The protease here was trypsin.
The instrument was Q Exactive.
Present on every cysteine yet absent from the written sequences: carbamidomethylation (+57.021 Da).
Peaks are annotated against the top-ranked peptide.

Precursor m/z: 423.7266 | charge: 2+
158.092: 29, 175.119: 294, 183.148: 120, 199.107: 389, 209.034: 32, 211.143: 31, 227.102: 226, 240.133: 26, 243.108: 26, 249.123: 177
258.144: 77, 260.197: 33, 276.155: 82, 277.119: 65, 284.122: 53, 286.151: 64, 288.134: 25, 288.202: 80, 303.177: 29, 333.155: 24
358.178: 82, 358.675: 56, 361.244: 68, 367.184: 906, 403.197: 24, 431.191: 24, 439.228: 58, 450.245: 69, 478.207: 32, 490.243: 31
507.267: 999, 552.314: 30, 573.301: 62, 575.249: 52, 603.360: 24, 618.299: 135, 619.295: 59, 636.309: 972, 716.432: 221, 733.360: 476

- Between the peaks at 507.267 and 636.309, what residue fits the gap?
  Gap 129.042: glutamate (E), residue mass 129.043.

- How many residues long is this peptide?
  A total of 7 residues.

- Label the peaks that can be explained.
  158.092 y1-NH3; 175.119 y1; 183.148 a2; 199.107 PE-CO internal; 211.143 b2; 227.102 PE internal; 284.122 PEG internal; 286.151 y2-NH3; 303.177 y2; 333.155 GFQ internal; 358.178 y6-H2O²⁺; 358.675 y6-NH3²⁺; 367.184 y6²⁺; 431.191 PEGF internal; 450.245 y3; 490.243 y4-NH3; 507.267 y4; 618.299 y5-H2O; 636.309 y5; 733.360 y6

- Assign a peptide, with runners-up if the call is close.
  LPEGFQR (prob. 99%)

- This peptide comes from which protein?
  Acetyl-coenzyme A carboxylase carboxyl transferase subunit beta (accD, Q9HZA7), residues 245 to 251.

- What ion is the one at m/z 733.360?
  Ion y6 is the peak at m/z 733.360: the last 6 residues (PEGFQR), charge 1+.